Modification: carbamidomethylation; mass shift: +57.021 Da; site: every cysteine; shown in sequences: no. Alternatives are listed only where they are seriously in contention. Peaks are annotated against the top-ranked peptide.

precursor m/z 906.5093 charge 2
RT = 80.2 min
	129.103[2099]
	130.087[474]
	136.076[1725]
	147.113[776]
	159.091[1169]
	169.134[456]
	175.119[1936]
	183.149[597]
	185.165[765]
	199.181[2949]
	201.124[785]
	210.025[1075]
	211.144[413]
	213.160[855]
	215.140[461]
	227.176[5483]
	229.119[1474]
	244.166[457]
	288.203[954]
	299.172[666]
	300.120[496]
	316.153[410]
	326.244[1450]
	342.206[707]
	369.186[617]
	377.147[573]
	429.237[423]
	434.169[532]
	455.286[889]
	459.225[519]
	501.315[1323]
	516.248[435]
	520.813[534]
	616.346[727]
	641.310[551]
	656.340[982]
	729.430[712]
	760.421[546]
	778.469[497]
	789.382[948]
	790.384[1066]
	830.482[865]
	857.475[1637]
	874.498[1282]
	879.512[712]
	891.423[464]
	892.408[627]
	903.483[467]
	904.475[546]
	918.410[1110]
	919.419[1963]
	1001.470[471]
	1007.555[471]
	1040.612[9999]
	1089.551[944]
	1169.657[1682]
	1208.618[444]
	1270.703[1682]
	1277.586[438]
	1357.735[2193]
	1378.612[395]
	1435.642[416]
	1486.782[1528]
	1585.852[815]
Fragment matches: 175.12: y1 +R | 288.20: y2 +I | 501.32: y4 +NV | 616.35: y5 +D | 729.43: y6 +L | 830.48: y7 +T | 1040.61: y9 +PL | 520.81: y9^2 | 1169.66: y10 +E | 1270.70: y11 +T | 1357.74: y12 +S | 1486.78: y13 +E | 1585.85: y14 +V | 227.18: b2 +IL | 326.24: b3 +V | 455.29: b4 +E | 199.18: a2 | 183.15: PL-CO internal | 185.17: LV-CO internal | 201.12: VE-CO internal | 211.14: PL internal | 213.16: LV internal | 215.14: LT internal | 229.12: VE internal | 316.15: VES internal | 342.21: LVE internal | 429.24: LVES internal
Candidates, best first:
  ILVESTEPLTLDNVIR - 99%
Modified residues: none; Calculated mass: 1811.0040 Da; Error: +0.0 ppm; Share of listed intensity explained: 59%; Bonds covered: 12 of 15; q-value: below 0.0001; Protein match: Uncharacterized protein (Esi_0155_0055, D8LG22)

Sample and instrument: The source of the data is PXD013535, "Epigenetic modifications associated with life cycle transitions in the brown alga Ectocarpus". The sample originates from Ectocarpus siliculosus. Recorded for this sample: strain: Ec32; material: histones from isolated nuclei; extract: acid-extracted histones, SDS-PAGE gel band, protease digest. The peptides result from digestion with trypsin. Spectra from Q Exactive HF-X, fragmentation method HCD.